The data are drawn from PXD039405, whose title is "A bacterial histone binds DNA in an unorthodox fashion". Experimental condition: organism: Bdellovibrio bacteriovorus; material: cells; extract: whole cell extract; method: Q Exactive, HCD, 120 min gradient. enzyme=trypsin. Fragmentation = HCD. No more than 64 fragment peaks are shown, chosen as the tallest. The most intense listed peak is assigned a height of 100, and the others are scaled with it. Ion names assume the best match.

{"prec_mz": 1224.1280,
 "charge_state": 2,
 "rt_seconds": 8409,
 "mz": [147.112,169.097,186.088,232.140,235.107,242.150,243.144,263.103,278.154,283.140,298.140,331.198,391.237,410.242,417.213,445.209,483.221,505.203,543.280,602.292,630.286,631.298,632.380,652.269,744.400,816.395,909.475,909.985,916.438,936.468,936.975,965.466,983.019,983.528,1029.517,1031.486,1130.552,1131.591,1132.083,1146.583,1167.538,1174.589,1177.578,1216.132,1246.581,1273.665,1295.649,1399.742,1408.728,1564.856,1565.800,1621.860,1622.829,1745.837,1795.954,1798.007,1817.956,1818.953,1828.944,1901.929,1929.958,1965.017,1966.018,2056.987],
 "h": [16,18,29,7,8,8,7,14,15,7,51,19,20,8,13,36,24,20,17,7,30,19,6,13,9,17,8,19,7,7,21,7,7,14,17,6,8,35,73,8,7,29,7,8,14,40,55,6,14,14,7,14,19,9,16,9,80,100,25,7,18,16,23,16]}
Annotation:
y1 +K: 147.11
y2 +M: 278.15
y3 +L: 391.24
y5 +LQ: 632.38
y11: 1295.65
y12 +I: 1408.73
y15 +GGV: 1621.86
y17 +PV: 1817.96
y17^2+: 909.48
y18 +F: 1965.02
y18^2+: 983.02
y21^2+ +PAE: 1131.59
b2 +GQ: 186.09
b3 +P: 283.14
b5 +AE: 483.22
b6 +F: 630.29
b20: 2056.99
a6: 602.29
internal PAE: 298.14
internal PVGGV: 410.24
internal PAEF: 445.21
y18^2+ isotope: 983.53
y21^2+ isotope: 1132.08
y17 isotope: 1818.95
y18 isotope: 1966.02
Peptide call: GQPAEFPVGGVIPGWTEALQLMK with a sodium ion in place of a proton (+21.982 Da) (unlocalised) (prob. 90%)